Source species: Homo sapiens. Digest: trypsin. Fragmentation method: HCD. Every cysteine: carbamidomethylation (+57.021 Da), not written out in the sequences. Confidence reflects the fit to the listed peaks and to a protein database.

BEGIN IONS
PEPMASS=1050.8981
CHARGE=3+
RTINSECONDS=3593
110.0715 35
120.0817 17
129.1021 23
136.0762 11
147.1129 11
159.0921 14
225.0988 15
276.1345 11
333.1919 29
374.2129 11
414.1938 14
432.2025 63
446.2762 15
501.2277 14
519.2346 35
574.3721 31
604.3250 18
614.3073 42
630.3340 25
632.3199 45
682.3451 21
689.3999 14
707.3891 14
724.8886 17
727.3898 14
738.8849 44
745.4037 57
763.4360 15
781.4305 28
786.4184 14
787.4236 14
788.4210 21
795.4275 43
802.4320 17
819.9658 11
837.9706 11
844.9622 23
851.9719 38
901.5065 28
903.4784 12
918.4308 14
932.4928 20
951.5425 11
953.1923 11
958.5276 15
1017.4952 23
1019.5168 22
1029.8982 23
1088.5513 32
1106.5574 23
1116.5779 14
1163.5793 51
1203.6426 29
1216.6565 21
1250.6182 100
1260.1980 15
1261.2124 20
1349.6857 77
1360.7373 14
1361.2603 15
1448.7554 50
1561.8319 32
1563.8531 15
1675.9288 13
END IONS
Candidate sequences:
  FFHSLLGTNAKM(+15.99)LIIVVSGSSGWDKLWK [99%]
Theoretical neutral mass: 3149.6736 Da | Backbone bonds with an ion: 23 of 27 | Source protein: Histamine N-methyltransferase (HNMT, P50135) | Protein positions: 157-184 | Taxon: Homo sapiens
Ion assignments:
y11+: 1250.6182
y12+: 1349.6857
b3+: 432.2025
b6+: 745.4037
y10+: 1163.5793
y13+: 1448.7554
b5+: 632.3199
b13++: 738.8849
b14++: 795.4275
b5-H2O+: 614.3073
b15++: 851.9719
b4+: 519.2346
immonium H: 110.0715
b10+: 1088.5513
y14+: 1561.8319
y4+: 574.3721
y2+: 333.1919
y22++: 1203.6426
y14++: 781.4305
b16++: 901.5065
y9+: 1106.5574
y1-H2O+: 129.1021
y8+: 1019.5168
b11+: 1216.6565
b12++: 682.3451
y7+: 932.4928
a5+: 604.3250
immonium F: 120.0817
b7+: 802.4320
y13++: 724.8886
HS internal: 225.0988
y23++: 1260.1980
y3+: 446.2762
b3-H2O+: 414.1938
b6-H2O+: 727.3898
b4-H2O+: 501.2277
y5+: 689.3999
b14-H2O++: 786.4184
immonium W: 159.0921
b8+: 903.4784
M(+15.99)LI internal: 374.2129
y1+: 147.1129
y15++: 837.9706